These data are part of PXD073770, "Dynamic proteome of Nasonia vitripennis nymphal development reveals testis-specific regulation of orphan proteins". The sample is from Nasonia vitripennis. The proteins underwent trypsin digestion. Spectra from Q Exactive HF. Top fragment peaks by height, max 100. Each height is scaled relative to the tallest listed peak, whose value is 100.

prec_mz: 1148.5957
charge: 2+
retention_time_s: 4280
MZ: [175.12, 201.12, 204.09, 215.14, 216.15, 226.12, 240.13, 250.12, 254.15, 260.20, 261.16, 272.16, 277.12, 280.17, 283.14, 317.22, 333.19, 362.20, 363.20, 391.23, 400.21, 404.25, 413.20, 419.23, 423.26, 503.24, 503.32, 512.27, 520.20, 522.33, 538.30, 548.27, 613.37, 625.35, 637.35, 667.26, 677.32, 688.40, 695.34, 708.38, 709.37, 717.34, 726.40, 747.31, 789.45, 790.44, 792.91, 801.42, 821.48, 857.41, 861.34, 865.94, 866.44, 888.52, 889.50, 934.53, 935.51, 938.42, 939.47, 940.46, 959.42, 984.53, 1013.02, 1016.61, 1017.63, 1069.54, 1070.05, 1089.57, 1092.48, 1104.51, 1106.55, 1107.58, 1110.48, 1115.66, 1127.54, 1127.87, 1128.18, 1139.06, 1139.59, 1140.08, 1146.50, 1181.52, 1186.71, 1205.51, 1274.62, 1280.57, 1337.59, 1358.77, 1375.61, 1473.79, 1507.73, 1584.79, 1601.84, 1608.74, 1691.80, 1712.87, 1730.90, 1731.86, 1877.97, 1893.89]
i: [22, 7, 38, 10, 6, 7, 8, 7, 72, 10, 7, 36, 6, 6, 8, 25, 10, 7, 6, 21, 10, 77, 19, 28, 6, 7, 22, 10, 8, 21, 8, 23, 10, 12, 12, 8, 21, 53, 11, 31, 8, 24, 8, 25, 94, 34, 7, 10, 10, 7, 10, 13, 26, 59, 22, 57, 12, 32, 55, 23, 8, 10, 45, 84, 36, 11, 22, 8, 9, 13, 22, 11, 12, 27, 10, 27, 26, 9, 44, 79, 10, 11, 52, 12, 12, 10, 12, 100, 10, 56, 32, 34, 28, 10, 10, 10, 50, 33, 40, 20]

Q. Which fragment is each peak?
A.
- 260.20: y2
- 317.22: y3
- 404.25: y4
- 503.32: y5
- 688.40: y7
- 789.45: y8
- 888.52: y9
- 1016.61: y10
- 1115.66: y11
- 1186.71: y12
- 1358.77: y14
- 1473.79: y15
- 1601.84: y16
- 801.42: y16^2
- 1730.90: y17
- 865.94: y17^2
- 1877.97: y18
- 939.47: y18^2
- 1013.02: y19^2
- 272.16: b3
- 419.23: b4
- 695.34: b6
- 938.42: b8
- 1110.48: b10
- 1181.52: b11
- 1280.57: b12
- 1507.73: b14
- 613.37: y6-H2O
- 1584.79: y16-NH3
- 792.91: y16-NH3^2
- 1712.87: y17-H2O
- 254.15: b3-H2O
- 677.32: b6-H2O
- 1092.48: b10-H2O
- 391.23: a4
- 1139.59: p-H2O^2
- 1140.08: p-NH3^2
- 201.12: VT internal
- 215.14: TL internal
- 261.16: LF internal
- 277.12: FE internal
- 520.20: FEQD internal
- 866.44: y17^2 iso1

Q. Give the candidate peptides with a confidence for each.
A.
#1 GTLFFEQDGDAVKVTGQVSGLK, 99%

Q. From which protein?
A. Superoxide dismutase [Cu-Zn] (100116946, A0A7M7GD77), residues 14 to 35.

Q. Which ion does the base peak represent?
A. That peak, m/z 1358.77, is y14: the last 14 residues (GDAVKVTGQVSGLK), charge 1+.